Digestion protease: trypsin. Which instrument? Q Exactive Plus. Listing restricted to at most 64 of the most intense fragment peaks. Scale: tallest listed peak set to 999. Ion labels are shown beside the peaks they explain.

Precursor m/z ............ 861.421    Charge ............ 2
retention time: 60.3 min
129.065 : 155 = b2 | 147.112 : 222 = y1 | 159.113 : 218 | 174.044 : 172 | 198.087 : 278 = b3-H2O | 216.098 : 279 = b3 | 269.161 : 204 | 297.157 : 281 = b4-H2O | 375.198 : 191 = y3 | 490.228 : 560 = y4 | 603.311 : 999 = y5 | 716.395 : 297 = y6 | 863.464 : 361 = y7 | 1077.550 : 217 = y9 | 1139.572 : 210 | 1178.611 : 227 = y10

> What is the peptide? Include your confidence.
GASVNDTDVFILDNNK (almost certain)